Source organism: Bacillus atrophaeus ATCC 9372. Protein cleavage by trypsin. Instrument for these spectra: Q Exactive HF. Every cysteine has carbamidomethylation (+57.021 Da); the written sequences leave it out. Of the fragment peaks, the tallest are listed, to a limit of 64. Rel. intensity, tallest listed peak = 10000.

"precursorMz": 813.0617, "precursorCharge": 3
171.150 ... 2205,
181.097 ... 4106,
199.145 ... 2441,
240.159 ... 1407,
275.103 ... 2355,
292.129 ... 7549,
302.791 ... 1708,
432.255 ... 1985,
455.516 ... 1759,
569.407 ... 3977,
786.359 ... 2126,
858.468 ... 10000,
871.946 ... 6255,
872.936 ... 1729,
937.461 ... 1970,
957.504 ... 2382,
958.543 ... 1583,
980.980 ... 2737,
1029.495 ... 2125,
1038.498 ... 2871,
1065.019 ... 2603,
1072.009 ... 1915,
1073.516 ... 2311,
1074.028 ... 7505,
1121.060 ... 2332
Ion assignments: [(432.255, "y3+ +REK"), (858.468, "y7+"), (871.946, "y15++"), (937.461, "y16++ +M"), (980.980, "y17++ +S"), (1073.516, "y19++ +AN"), (292.129, "b2+ +YQ"), (1029.495, "y18-NH3++"), (1065.019, "y19-NH3++"), (275.103, "b2-NH3+")]
Best hit: YQANSMPDDTQTKVPTIDREK
Confidence: fairly high
Calculated mass: 2436.1591 Da
Intensity explained: 50%
Bonds covered: 6 of 20
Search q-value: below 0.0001
Protein match: Lipoprotein (BATR1942_13985, A0ABM5M0W3)
Position in protein: 64-84
Observed mass: 2436.163 Da